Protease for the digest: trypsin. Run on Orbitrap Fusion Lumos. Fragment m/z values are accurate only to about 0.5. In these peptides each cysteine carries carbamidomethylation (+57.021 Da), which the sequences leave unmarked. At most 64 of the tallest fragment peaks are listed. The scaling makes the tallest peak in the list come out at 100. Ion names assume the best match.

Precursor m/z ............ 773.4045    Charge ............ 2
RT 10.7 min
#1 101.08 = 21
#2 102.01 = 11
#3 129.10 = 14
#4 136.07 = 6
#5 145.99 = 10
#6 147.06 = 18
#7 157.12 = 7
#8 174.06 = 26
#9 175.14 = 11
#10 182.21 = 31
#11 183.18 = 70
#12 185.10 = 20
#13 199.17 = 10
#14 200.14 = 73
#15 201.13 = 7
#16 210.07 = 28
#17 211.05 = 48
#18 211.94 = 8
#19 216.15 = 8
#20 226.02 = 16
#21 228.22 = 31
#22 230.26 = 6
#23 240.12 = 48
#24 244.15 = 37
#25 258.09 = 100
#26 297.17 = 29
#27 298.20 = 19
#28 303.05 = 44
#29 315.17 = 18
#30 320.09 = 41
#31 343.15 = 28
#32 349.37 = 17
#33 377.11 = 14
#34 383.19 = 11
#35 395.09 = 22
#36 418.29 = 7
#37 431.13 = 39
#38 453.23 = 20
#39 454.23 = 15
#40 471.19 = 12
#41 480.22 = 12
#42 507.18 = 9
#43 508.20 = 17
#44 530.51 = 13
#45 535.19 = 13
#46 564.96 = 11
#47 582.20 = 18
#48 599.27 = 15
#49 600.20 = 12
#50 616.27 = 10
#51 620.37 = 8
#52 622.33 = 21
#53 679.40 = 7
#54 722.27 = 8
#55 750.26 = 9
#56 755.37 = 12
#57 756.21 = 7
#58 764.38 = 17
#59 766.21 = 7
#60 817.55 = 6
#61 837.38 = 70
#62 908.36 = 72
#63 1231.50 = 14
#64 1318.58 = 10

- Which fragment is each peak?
  a1 101.08, y1-H2O 157.12, a2 200.14, b2-H2O 210.07, b2-NH3 211.05, b2 228.22, y2-H2O 244.15, b3-H2O 297.17, b3 315.17, y3 349.37, b4-NH3 395.09, b5-H2O 507.18, b5-NH3 508.20, y4 535.19, y11 2+ 616.27, b6-H2O 620.37, y5 622.33, y6 750.26, prec-H2O 2+ 764.38, y7 837.38, y8 908.36, y11 1231.50, y12 1318.58

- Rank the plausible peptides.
  QVSPLLASQSWSSR, 99%

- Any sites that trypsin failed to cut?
  The peptide contains none.